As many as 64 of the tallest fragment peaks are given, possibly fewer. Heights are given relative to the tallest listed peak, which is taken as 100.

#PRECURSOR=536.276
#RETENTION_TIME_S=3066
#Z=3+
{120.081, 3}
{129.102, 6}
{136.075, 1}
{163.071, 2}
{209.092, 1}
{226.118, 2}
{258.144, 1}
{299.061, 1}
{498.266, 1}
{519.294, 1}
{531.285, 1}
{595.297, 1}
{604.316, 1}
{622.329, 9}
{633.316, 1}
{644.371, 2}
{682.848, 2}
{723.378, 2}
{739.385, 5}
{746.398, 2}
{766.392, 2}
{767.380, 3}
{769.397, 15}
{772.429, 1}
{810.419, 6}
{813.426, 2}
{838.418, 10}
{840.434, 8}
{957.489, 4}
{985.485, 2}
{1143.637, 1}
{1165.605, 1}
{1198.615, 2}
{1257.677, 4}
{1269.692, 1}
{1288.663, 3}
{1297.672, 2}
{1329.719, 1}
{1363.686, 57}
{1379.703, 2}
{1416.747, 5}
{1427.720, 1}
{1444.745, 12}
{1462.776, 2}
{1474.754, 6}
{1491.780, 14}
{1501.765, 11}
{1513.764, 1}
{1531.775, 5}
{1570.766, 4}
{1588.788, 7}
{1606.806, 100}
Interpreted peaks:
120.081	imm F
136.075	imm Y
163.071	y2
226.118	b2-H2O
604.316	b5
622.329	y6
739.385	a6
746.398	y13++
766.392	b13++
767.380	b6
769.397	y7
810.419	a7
838.418	b7
840.434	y8
957.489	a8
985.485	b8
1198.615	b10
1288.663	y11-H2O
1297.672	b11
1363.686	y12
1416.747	a12
1427.720	b12-NH3
1444.745	b12
1474.754	y13-NH3
1491.780	y13
1513.764	b13-H2O
1531.775	b13
1606.806	parent
Likeliest peptide: DKGRFYAFGRVFSG
Confidence: 0.99
Other possibilities: none in contention
Calculated monoisotopic mass: 1605.8052 Da | Bonds covered: 10 of 13 | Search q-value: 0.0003 | Organism: Bos taurus | Neutral mass: 1605.806 Da | Order not fixed by the main ion series: G3-F5, G9-R10

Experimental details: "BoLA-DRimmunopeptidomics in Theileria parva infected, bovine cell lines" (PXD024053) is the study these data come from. Source organism: Bos taurus. Sample preparation did not include digestion with a protease.